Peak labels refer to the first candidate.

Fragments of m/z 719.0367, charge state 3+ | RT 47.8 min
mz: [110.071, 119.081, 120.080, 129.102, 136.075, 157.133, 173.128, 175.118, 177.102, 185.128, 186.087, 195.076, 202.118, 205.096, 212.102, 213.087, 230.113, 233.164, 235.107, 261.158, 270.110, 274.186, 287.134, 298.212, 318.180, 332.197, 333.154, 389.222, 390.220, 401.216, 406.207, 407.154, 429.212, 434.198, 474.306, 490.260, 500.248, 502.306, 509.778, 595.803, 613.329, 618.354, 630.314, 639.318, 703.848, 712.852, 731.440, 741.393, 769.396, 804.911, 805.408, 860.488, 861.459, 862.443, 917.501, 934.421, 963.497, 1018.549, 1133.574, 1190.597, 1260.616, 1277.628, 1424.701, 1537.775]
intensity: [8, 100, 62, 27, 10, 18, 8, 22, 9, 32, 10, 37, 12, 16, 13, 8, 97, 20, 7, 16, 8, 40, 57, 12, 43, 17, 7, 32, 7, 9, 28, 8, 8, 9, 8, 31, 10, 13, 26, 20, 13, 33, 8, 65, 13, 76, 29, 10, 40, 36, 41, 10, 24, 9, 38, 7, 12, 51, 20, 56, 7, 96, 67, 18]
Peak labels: 175.118 = y(1) +R, 274.186 = y(2) +V, 202.118 = y(3)(2+) +E, 490.260 = y(4) +S, 618.354 = y(5) +K, 731.440 = y(6) +I, 860.488 = y(7) +E, 917.501 = y(8) +G, 1018.549 = y(9) +T, 509.778 = y(9)(2+), 1133.574 = y(10) +D, 1190.597 = y(11) +G, 595.803 = y(11)(2+), 1277.628 = y(12) +S, 639.318 = y(12)(2+), 1424.701 = y(13) +F, 712.852 = y(13)(2+), 769.396 = y(14)(2+) +L, 804.911 = y(15)(2+) +A, 861.459 = y(16)(2+) +L, 963.497 = y(18)(2+) +GF, 230.113 = b(2) +TQ, 287.134 = b(3) +G, 434.198 = b(4) +F, 630.314 = y(12)-H2O(2+), 703.848 = y(13)-H2O(2+), 212.102 = b(2)-H2O, 213.087 = b(2)-NH3, 270.110 = b(3)-NH3, 406.207 = a(4), 157.133 = int(LA-CO), 177.102 = int(GF-CO), 185.128 = int(LA), 186.087 = int(QG), 205.096 = int(GF), 233.164 = int(FL-CO), 235.107 = int(FS), 261.158 = int(FL), 298.212 = int(LAL), 318.180 = int(GFL), 332.197 = int(FLA), 333.154 = int(QGF), 407.154 = int(FSGD), 120.080 = immonium F, 805.408 = y(15)(2+)+i
Match: TQGFLALFSGDTGEIKSEVR (confidence 99%)
Monoisotopic mass: 2154.0957 Da
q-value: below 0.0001
Species: Homo sapiens
Residues whose order the peaks leave open: T1-Q2

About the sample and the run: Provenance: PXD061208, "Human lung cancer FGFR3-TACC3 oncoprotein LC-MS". The sample analysed here came from Homo sapiens. Experimental condition: strain: A549; material: cell lysate immunoprecipitate; genotype: FGFR3 overexpression; extract: anti-FLAG immunoprecipitation. Proteins were digested with trypsin. For these measurements the instrument was Orbitrap Exploris 480 and fragmentation was done by HCD.